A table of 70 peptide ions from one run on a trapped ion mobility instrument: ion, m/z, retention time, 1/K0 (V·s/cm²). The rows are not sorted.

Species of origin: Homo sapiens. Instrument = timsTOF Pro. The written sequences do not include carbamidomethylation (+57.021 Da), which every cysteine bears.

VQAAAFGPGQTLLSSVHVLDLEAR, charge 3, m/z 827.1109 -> 1/K0 1.031, RT 91.4 min
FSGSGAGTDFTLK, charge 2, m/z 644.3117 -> 1/K0 0.933, RT 46.5 min
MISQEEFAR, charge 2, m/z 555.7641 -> 1/K0 0.902, RT 36.2 min
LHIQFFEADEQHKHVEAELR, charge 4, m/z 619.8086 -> 1/K0 0.907, RT 49.0 min
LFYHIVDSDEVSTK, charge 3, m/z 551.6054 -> 1/K0 0.812, RT 51.0 min
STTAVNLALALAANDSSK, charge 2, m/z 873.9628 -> 1/K0 1.122, RT 73.8 min
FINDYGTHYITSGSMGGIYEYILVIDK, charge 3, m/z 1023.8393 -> 1/K0 1.050, RT 100.0 min
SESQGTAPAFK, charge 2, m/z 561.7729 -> 1/K0 0.870, RT 23.1 min
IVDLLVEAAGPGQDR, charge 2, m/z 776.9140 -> 1/K0 1.035, RT 66.3 min
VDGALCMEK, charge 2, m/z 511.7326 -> 1/K0 0.845, RT 30.4 min
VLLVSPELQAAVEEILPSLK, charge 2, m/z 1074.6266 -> 1/K0 1.250, RT 110.0 min
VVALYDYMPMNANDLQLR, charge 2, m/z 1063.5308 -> 1/K0 1.214, RT 88.4 min
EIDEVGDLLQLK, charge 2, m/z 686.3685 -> 1/K0 1.003, RT 77.9 min
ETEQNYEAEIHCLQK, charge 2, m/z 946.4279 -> 1/K0 1.138, RT 42.1 min
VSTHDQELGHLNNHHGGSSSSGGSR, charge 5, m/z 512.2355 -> 1/K0 0.854, RT 15.8 min
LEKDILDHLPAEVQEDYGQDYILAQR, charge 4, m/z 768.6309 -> 1/K0 0.936, RT 78.9 min
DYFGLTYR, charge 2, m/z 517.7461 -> 1/K0 0.863, RT 59.4 min
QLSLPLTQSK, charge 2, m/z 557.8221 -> 1/K0 0.913, RT 40.6 min
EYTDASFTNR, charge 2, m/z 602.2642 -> 1/K0 0.895, RT 32.6 min
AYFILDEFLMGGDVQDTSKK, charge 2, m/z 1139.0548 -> 1/K0 1.279, RT 95.1 min
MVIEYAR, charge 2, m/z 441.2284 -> 1/K0 0.845, RT 36.1 min
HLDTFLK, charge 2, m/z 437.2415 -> 1/K0 0.853, RT 33.1 min
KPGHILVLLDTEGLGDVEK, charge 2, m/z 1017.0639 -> 1/K0 1.219, RT 66.0 min
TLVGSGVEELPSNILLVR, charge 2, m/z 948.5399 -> 1/K0 1.154, RT 87.3 min
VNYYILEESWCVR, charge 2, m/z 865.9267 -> 1/K0 1.098, RT 78.2 min
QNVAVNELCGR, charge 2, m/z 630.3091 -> 1/K0 0.931, RT 35.1 min
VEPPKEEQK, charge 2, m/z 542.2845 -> 1/K0 0.862, RT 9.3 min
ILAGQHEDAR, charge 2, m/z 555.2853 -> 1/K0 0.895, RT 13.5 min
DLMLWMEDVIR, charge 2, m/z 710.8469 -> 1/K0 0.963, RT 104.6 min
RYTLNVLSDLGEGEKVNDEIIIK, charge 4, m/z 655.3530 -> 1/K0 0.931, RT 75.5 min
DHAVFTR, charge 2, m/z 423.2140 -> 1/K0 0.800, RT 16.2 min
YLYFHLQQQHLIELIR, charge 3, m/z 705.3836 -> 1/K0 0.962, RT 75.3 min
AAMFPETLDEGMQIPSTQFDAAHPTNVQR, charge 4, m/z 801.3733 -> 1/K0 1.022, RT 78.9 min
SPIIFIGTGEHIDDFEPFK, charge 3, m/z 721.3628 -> 1/K0 0.941, RT 87.0 min
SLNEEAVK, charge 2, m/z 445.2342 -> 1/K0 0.793, RT 19.4 min
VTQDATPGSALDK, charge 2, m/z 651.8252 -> 1/K0 0.938, RT 27.8 min
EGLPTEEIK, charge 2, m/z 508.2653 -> 1/K0 0.857, RT 39.0 min
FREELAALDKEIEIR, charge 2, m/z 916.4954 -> 1/K0 1.163, RT 61.4 min
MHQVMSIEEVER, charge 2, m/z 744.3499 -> 1/K0 1.005, RT 41.2 min
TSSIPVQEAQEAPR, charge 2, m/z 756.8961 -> 1/K0 1.010, RT 36.7 min
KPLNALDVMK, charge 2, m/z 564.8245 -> 1/K0 0.917, RT 40.6 min
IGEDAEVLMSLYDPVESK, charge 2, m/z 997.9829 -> 1/K0 1.181, RT 87.6 min
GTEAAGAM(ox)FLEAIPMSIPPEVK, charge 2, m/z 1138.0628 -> 1/K0 1.248, RT 94.6 min
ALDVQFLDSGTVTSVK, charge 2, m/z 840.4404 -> 1/K0 1.102, RT 71.8 min
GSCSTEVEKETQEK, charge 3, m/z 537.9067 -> 1/K0 0.820, RT 16.9 min
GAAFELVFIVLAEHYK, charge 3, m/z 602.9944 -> 1/K0 0.907, RT 103.2 min
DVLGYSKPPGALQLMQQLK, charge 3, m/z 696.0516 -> 1/K0 0.986, RT 78.7 min
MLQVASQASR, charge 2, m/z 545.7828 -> 1/K0 0.870, RT 28.4 min
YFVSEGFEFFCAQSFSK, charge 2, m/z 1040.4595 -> 1/K0 1.185, RT 90.9 min
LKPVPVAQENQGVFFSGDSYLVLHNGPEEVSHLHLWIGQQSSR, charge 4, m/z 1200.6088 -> 1/K0 1.259, RT 85.7 min
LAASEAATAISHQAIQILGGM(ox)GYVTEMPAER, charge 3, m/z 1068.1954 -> 1/K0 1.089, RT 91.1 min
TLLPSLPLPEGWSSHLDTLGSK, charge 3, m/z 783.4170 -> 1/K0 0.952, RT 92.4 min
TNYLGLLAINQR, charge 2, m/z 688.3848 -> 1/K0 1.033, RT 73.1 min
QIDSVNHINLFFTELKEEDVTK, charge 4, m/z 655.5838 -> 1/K0 0.963, RT 77.1 min
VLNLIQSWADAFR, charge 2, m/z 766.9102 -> 1/K0 1.030, RT 101.0 min
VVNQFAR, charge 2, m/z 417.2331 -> 1/K0 0.781, RT 21.3 min
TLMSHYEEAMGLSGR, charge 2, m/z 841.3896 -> 1/K0 1.101, RT 54.8 min
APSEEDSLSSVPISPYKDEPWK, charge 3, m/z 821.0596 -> 1/K0 0.985, RT 64.6 min
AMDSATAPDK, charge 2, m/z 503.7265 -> 1/K0 0.827, RT 16.9 min
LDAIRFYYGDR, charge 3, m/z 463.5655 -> 1/K0 0.773, RT 54.6 min
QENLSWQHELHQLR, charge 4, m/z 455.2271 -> 1/K0 0.790, RT 44.8 min
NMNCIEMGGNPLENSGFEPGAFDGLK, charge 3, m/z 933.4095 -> 1/K0 0.995, RT 86.6 min
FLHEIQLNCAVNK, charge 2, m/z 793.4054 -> 1/K0 1.044, RT 47.8 min
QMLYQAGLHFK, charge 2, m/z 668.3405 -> 1/K0 1.021, RT 49.2 min
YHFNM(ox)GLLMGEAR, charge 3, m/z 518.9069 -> 1/K0 0.784, RT 51.8 min
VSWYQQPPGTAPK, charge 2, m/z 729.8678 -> 1/K0 1.013, RT 44.6 min
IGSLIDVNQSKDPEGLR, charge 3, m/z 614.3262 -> 1/K0 0.868, RT 50.6 min
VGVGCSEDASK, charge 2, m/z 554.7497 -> 1/K0 0.867, RT 17.4 min
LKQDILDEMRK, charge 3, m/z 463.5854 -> 1/K0 0.770, RT 37.7 min
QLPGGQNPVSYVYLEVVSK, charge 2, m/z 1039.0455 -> 1/K0 1.229, RT 88.5 min